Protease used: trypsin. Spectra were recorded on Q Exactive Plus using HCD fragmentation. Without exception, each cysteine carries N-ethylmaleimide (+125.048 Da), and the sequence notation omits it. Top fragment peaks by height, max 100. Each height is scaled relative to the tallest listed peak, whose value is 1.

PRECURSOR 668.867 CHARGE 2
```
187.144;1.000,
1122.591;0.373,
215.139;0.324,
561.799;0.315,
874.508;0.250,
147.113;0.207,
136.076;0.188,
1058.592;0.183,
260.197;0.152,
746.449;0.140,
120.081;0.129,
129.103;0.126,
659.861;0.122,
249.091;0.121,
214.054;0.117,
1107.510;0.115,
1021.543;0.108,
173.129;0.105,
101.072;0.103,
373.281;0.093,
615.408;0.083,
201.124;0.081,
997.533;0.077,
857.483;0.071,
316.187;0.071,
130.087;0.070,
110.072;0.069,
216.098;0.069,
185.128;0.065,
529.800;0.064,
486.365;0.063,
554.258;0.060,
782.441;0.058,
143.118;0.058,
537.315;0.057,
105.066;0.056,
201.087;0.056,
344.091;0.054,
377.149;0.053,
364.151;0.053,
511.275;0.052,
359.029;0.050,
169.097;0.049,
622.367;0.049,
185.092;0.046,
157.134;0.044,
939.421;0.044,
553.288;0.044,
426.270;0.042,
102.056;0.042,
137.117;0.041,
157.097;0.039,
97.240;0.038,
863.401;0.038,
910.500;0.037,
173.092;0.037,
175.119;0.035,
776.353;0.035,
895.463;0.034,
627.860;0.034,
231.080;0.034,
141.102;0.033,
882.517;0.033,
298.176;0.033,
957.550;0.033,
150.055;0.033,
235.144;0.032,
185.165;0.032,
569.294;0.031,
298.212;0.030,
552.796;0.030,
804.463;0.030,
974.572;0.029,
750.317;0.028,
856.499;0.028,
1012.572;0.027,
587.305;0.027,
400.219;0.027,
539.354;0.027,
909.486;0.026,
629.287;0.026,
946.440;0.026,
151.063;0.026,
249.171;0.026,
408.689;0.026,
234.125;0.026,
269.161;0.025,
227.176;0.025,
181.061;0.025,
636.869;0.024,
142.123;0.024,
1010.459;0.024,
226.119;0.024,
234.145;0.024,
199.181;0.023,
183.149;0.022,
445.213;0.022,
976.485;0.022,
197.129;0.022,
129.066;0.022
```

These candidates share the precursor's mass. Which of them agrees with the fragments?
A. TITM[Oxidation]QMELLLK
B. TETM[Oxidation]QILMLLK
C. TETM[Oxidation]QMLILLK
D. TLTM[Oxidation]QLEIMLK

Option A. The counts of b and y ions that match are 13 for A, 3 for B, 4 for C and 10 for D.

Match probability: 0.99
Marked peaks:
m/z 147.113: y1
m/z 260.197: y2
m/z 373.281: y3
m/z 486.365: y4
m/z 615.408: y5
m/z 746.449: y6
m/z 874.508: y7
m/z 1021.543: y8
m/z 511.275: y8^2
m/z 1122.591: y9
m/z 561.799: y9^2
m/z 215.139: b2
m/z 316.187: b3
m/z 129.103: y1-H2O
m/z 130.087: y1-NH3
m/z 856.499: y7-H2O
m/z 857.483: y7-NH3
m/z 957.550: y8-CH4SO
m/z 1058.592: y9-CH4SO
m/z 529.800: y9-CH4SO^2
m/z 552.796: y9-H2O^2
m/z 553.288: y9-NH3^2
m/z 197.129: b2-H2O
m/z 298.176: b3-H2O
m/z 445.213: b4-H2O
m/z 946.440: b8-H2O
m/z 187.144: a2
m/z 636.869: p-CH4SO^2
m/z 659.861: p-H2O^2
m/z 199.181: internal LL-CO
m/z 227.176: internal LL
m/z 231.080: internal TM[Oxidation]-H2O
m/z 249.091: internal TM[Oxidation]
m/z 377.149: internal TM[Oxidation]Q
m/z 101.072: imm. Q
m/z 102.056: imm. E